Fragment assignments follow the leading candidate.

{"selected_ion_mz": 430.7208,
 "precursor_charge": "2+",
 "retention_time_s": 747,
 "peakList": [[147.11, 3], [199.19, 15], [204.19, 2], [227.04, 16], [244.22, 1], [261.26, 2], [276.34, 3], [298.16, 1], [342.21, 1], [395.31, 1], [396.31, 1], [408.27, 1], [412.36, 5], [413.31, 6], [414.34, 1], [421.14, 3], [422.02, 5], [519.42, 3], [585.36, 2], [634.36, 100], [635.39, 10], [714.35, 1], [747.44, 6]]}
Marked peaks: y1 at 147.11 | y2 at 276.34 | y4 at 519.42 | y5 at 634.36 | y6 at 747.44 | b2 at 227.04 | b5 at 585.36 | b6 at 714.35 | a2 at 199.19 | p-H2O²⁺ at 422.02 | y5 13C at 635.39
Ranked matches:
#1 LIDNEEK: 0.99
Chemical formula: C36H61N9O15
Mass error: -1.9 ppm
Bonds covered: 5 of 6
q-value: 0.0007

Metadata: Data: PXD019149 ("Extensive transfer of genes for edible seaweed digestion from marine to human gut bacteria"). The material is from Bacteroides thetaiotaomicron. The protein sample was treated with trypsin for digestion. The peptide ions were fragmented by CID; the mass spectrometer was LTQ Orbitrap Classic. Fragment m/z values are accurate only to about 0.5.